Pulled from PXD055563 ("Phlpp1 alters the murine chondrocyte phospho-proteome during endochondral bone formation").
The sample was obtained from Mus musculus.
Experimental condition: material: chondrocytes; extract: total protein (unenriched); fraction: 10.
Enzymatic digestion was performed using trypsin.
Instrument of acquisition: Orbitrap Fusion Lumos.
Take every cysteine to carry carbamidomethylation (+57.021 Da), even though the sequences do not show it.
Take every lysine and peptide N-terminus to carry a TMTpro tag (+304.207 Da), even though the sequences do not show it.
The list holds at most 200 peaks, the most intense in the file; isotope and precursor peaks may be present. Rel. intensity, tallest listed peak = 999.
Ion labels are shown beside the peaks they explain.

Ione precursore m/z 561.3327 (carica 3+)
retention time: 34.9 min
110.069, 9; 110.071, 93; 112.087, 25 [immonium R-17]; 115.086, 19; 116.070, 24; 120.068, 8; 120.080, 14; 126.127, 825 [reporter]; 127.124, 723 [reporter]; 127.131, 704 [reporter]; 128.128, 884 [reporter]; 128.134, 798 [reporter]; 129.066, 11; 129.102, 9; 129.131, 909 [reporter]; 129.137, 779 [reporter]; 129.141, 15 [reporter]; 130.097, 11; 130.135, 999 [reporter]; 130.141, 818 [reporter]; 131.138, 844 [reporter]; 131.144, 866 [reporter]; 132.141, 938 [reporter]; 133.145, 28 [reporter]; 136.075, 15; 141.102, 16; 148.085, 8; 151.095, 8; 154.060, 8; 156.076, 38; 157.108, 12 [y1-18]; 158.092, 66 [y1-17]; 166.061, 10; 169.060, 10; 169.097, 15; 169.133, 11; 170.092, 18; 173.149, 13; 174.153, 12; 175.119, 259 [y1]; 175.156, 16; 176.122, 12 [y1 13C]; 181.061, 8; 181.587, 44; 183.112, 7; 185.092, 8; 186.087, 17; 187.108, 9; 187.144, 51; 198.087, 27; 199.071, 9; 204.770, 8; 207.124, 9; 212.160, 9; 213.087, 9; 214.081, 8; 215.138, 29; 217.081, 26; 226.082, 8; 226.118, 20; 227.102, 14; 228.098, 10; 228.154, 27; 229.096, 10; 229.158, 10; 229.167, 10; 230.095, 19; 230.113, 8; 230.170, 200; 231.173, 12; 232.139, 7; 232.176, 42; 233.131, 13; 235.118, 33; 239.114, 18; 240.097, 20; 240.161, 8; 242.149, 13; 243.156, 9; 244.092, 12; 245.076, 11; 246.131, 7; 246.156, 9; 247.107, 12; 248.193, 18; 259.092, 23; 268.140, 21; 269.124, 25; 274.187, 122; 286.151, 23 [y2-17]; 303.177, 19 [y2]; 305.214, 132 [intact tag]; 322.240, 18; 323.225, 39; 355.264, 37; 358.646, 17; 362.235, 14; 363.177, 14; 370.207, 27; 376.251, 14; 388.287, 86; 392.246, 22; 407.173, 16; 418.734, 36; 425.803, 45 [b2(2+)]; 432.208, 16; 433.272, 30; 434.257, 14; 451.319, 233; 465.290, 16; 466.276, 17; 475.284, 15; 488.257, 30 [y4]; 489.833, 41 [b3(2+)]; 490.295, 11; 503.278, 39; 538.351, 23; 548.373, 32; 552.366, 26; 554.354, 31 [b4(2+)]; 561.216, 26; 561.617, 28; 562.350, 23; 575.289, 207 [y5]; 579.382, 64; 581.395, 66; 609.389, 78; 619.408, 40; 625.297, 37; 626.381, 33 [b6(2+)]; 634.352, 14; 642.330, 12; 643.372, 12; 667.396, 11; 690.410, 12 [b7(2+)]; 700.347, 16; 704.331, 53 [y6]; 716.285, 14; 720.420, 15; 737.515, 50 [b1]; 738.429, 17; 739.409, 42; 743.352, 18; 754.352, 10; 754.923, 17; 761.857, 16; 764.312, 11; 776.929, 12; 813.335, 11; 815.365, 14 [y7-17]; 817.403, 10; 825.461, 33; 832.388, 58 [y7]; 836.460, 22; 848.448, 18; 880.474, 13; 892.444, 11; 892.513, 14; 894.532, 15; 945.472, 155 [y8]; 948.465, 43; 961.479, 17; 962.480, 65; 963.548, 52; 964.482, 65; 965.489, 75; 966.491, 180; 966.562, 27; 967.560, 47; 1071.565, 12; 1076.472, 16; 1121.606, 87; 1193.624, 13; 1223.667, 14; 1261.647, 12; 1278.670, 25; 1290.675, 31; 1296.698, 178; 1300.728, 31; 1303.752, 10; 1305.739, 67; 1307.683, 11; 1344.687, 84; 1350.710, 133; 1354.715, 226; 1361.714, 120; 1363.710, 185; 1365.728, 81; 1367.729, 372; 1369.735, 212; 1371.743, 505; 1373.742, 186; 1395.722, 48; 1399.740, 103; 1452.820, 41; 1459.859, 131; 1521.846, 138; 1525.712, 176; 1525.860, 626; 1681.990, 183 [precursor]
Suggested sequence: KLQESGQQR
Chance of being right: 90%
Modified residues: only the fixed ones | Chemical formula: C59[13C]14H126N18[15N]4O22 | Theoretical neutral mass: 1680.9768 Da | Precursor mass error: -0.3 ppm | Backbone bonds with an ion: 8 of 8 | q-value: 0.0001 | Observed mass: 1680.976 Da